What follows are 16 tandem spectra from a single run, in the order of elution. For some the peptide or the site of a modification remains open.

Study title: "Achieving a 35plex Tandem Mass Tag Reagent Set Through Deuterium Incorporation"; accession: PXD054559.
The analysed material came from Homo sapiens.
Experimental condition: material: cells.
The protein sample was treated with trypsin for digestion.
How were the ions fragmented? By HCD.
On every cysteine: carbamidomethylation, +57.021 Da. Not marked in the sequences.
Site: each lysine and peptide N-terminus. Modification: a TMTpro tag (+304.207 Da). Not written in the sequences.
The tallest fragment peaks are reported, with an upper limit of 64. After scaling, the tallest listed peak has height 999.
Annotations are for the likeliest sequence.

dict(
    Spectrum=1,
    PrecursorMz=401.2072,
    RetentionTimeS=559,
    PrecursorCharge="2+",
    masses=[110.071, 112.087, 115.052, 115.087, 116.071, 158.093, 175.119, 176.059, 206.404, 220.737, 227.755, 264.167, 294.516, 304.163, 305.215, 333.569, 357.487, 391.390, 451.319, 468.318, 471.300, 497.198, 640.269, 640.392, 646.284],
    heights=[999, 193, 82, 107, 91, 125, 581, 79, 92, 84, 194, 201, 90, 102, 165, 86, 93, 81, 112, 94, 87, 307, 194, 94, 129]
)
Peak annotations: -
Rank 1: unknown

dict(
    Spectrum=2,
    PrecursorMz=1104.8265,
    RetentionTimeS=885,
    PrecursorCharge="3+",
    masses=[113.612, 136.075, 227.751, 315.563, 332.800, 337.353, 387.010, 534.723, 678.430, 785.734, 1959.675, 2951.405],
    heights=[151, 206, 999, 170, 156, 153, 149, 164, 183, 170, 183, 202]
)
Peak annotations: -
Rank 1: not identified

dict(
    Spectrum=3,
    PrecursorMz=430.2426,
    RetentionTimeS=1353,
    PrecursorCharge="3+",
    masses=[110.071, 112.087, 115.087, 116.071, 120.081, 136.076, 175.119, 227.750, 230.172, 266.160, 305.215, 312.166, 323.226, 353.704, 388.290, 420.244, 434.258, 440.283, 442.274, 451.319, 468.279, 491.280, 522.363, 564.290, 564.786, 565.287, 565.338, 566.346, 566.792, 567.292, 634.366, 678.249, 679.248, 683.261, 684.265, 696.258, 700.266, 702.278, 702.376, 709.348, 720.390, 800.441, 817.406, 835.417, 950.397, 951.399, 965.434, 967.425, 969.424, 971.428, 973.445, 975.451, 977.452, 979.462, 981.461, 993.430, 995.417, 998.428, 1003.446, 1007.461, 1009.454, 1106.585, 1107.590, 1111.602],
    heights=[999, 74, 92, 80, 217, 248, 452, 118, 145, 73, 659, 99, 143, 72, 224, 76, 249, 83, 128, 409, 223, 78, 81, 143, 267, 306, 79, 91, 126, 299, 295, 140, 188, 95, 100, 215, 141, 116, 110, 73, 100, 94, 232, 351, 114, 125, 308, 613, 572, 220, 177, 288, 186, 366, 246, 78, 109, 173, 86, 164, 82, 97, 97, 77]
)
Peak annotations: -
Rank 1: unassigned

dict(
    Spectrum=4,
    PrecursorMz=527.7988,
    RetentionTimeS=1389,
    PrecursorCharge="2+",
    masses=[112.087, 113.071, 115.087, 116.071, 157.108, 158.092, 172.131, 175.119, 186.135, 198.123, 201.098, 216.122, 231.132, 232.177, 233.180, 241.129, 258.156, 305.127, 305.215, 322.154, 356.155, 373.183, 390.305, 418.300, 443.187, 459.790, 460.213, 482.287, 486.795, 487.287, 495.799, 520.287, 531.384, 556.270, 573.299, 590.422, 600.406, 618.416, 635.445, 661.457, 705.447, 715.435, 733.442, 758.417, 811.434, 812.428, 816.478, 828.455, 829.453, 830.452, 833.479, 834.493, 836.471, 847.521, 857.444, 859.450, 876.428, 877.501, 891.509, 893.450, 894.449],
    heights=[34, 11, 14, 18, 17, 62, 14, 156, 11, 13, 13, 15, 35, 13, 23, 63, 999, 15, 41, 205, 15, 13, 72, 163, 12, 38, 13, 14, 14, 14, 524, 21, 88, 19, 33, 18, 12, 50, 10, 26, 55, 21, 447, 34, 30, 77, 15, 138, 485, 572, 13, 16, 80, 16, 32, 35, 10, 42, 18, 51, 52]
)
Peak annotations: -
Rank 1: not identified

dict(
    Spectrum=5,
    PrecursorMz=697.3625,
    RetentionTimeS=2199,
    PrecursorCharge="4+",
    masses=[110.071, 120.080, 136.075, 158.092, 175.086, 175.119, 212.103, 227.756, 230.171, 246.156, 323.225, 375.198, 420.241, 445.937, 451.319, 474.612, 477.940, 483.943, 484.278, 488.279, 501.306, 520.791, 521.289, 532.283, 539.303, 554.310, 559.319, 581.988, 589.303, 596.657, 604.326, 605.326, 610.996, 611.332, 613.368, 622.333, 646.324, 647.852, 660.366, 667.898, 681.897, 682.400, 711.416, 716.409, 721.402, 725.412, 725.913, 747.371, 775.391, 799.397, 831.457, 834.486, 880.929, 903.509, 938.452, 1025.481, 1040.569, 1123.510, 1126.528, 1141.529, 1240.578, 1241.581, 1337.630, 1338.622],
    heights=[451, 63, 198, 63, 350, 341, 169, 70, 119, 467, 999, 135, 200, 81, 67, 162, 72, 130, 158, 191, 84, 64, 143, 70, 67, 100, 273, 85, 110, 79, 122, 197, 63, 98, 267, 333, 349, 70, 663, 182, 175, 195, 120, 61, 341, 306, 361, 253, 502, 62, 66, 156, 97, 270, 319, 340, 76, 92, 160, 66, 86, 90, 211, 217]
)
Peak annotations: -
Rank 1: unknown

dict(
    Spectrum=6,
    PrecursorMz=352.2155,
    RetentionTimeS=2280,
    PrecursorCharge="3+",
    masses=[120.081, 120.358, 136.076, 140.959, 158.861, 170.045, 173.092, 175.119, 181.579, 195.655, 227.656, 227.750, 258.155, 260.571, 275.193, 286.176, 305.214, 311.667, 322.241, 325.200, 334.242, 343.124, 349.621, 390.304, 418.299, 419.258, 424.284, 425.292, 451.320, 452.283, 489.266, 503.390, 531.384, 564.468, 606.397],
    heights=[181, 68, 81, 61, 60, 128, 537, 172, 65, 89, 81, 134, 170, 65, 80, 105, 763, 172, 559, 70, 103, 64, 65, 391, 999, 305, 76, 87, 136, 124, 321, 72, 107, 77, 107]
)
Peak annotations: -
Rank 1: no reliable match

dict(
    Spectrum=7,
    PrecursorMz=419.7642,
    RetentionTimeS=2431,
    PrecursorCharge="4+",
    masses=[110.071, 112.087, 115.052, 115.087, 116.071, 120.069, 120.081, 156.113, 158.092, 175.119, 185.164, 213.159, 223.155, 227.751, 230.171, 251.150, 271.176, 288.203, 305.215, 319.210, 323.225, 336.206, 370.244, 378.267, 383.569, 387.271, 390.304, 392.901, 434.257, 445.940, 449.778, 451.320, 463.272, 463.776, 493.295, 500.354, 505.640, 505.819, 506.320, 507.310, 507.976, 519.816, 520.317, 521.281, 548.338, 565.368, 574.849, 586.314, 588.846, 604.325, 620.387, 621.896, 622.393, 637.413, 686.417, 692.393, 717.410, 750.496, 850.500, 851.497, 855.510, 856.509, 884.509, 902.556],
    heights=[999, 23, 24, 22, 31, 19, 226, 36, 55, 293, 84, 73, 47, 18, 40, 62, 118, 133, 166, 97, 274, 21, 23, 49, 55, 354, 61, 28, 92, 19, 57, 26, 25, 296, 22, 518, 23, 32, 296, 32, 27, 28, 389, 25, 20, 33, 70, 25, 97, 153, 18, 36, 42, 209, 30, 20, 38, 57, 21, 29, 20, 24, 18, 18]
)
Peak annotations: -
Rank 1: no reliable match

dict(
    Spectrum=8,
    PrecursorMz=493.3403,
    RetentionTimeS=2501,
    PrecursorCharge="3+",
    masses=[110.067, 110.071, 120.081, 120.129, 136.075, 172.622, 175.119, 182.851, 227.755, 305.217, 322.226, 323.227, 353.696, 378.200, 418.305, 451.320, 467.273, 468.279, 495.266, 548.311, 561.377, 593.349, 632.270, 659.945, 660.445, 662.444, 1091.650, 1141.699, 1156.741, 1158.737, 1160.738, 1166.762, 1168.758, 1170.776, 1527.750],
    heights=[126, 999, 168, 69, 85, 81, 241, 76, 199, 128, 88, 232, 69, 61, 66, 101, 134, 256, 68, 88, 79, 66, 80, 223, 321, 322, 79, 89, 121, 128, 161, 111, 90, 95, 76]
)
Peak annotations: -
Rank 1: no confident match

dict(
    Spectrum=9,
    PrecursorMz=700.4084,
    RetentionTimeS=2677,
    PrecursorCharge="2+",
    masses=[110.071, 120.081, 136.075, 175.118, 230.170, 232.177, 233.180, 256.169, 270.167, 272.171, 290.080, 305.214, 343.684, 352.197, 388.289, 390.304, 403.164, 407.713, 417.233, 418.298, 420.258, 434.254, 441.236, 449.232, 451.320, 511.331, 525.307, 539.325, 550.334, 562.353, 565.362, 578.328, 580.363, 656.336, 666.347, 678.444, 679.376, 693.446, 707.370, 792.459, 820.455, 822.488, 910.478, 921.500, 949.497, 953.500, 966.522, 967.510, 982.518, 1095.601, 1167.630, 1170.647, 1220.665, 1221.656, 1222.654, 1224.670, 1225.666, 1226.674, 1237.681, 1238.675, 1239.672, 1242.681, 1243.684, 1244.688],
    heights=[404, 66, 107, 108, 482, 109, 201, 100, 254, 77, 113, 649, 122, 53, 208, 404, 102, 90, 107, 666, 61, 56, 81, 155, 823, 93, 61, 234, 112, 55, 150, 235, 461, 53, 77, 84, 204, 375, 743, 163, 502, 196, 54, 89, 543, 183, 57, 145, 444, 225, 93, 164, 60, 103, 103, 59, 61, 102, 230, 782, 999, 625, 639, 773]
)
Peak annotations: -
Rank 1: no reliable match

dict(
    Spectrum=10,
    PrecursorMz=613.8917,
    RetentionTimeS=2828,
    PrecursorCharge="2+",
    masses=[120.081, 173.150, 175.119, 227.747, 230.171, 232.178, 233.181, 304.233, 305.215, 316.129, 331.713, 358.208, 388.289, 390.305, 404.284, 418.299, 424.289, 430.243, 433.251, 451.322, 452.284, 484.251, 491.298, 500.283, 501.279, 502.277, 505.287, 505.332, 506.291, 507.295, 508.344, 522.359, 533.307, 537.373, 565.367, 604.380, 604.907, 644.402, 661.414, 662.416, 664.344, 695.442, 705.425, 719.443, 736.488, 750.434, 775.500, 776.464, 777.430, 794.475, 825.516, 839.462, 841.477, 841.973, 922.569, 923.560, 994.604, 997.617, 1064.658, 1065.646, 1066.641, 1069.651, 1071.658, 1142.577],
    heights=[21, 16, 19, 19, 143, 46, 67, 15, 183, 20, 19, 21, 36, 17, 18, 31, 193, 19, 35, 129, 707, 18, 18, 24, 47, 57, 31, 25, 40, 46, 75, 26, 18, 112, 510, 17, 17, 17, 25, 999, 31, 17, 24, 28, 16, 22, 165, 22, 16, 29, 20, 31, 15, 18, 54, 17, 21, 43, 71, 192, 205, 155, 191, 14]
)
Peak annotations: -
Rank 1: unidentified

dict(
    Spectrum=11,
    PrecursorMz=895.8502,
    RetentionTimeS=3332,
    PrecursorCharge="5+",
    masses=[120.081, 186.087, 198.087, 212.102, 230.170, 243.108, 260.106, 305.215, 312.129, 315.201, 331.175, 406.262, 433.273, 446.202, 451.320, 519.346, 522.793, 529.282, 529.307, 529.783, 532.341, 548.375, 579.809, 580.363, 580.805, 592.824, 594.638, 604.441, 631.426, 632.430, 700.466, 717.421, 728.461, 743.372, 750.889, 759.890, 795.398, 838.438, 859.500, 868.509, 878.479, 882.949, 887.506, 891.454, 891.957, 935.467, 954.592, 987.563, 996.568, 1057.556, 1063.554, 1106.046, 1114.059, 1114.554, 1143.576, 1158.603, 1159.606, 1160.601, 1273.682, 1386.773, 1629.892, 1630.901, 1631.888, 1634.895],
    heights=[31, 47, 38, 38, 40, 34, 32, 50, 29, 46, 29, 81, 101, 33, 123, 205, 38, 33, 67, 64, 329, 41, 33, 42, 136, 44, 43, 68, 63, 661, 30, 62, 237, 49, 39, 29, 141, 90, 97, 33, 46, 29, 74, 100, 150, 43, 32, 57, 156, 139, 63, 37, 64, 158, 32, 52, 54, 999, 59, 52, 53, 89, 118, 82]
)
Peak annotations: -
Rank 1: unassigned

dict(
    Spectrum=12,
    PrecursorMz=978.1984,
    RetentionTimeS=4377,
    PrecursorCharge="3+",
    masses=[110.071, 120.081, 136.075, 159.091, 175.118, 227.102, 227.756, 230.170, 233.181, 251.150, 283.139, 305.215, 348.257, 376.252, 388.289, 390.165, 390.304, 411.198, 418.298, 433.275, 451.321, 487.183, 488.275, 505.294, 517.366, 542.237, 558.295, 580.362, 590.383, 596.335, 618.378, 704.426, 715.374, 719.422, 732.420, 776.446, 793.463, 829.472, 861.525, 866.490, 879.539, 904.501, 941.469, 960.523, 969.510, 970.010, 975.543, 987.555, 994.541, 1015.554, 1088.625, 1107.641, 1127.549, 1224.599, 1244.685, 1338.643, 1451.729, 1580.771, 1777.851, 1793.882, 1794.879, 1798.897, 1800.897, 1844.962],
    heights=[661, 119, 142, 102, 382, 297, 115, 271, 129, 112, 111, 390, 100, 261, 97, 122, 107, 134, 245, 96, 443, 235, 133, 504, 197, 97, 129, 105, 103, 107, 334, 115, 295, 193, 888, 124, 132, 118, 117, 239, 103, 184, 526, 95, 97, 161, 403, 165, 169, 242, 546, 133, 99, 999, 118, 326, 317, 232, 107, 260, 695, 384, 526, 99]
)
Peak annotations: -
Rank 1: no confident match

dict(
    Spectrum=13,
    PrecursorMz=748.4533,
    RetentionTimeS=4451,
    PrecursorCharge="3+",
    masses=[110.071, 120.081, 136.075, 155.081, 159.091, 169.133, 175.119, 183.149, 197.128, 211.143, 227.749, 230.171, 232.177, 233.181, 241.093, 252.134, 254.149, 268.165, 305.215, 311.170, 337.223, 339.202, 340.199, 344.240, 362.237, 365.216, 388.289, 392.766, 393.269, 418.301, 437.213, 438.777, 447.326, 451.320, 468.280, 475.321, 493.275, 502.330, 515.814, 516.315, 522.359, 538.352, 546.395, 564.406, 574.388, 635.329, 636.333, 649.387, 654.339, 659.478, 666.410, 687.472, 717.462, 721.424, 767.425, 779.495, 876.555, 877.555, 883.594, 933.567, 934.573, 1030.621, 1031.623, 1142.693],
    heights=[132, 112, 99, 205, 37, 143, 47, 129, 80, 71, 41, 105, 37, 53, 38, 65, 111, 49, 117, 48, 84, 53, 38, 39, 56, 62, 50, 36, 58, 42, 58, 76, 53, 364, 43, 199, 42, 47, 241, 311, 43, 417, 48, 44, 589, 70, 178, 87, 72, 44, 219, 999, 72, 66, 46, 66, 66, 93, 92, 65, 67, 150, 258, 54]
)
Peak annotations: -
Rank 1: no reliable match
Part of the spectrum fits: GLVLPVGGGSAPGPLQSK [z=3] - y1 451.32; b2 475.32; y2 538.35; b3 574.39; y3 666.41; b4 687.47; y4 779.50; b6 883.59; y6 933.57; y7 1030.62

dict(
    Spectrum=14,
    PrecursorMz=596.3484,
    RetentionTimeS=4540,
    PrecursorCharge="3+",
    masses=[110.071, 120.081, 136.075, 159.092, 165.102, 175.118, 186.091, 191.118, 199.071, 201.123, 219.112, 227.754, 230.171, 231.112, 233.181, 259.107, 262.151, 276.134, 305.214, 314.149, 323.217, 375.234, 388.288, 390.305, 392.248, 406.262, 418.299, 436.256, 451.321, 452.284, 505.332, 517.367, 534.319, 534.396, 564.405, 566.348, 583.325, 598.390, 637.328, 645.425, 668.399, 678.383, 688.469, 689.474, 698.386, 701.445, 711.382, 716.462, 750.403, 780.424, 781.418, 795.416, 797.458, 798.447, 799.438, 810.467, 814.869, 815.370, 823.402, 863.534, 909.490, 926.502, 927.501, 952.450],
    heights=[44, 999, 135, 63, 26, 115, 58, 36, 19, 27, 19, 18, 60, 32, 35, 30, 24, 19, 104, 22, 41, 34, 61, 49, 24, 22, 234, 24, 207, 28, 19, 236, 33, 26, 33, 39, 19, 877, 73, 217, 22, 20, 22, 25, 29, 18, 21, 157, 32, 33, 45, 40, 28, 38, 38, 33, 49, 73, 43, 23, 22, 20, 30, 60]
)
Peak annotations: -
Rank 1: unidentified

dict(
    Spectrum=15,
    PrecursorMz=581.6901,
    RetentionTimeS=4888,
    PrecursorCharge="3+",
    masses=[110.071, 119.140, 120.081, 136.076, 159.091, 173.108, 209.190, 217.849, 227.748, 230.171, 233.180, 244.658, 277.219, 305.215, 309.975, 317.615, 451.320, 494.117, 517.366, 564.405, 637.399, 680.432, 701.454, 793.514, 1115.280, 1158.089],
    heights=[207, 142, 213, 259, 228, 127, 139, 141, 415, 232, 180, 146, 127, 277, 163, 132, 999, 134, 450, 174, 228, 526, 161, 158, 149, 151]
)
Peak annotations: -
Rank 1: no reliable match

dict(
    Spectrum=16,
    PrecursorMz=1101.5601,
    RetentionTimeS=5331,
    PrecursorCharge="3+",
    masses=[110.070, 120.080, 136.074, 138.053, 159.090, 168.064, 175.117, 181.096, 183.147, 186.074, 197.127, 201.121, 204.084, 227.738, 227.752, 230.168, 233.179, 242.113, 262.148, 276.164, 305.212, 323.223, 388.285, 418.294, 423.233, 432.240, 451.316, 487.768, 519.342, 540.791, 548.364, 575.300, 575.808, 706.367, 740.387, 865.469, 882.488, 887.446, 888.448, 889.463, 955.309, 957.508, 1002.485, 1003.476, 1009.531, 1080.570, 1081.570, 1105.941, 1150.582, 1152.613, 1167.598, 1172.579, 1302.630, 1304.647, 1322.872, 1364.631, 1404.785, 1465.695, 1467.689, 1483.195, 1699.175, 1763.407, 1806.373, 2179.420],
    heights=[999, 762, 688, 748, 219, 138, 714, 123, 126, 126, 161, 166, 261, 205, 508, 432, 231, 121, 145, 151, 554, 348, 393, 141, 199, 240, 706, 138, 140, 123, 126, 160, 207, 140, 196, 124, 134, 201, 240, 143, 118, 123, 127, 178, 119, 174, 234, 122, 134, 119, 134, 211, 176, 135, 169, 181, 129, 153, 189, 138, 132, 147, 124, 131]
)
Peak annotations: -
Rank 1: none found